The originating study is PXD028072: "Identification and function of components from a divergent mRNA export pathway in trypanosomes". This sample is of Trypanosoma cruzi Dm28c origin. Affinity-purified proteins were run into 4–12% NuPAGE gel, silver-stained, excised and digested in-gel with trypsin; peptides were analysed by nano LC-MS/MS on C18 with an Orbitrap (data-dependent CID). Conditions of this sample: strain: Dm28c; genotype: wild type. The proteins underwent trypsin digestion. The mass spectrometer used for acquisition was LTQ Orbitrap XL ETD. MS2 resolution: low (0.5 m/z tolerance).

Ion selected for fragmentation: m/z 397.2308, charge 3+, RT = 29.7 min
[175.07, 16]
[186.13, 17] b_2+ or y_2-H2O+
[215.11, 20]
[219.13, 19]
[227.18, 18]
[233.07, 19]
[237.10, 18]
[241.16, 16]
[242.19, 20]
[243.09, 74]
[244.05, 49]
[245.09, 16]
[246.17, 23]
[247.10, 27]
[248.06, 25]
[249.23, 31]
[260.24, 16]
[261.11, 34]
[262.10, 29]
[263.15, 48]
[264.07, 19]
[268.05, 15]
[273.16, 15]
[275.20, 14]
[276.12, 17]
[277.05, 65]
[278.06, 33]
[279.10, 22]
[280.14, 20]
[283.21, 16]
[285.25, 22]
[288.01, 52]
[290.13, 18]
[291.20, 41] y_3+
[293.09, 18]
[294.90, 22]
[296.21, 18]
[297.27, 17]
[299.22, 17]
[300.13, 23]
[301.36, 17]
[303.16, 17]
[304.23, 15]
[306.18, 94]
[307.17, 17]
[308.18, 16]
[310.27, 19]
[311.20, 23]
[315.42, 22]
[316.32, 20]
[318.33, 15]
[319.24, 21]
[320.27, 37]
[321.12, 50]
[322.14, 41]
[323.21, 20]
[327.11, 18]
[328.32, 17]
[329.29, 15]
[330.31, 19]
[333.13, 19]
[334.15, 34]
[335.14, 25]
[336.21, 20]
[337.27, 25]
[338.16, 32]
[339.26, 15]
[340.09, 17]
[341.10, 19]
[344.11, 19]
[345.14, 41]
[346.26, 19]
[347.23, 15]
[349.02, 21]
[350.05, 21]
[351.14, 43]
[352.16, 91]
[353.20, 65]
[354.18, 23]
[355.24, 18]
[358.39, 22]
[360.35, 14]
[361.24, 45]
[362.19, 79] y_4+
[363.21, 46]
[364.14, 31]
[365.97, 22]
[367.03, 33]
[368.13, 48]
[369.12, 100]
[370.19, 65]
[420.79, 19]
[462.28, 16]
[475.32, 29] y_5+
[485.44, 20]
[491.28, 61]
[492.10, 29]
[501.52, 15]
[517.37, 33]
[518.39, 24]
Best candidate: GKDTVTLLASGK (90%)
Modifications: none | Molecular formula: C51H92N14O18 | Calculated mass: 1188.6714 Da | Error: -0.7 ppm | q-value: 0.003 | Residues whose order the peaks leave open: G1-L7, S10-K12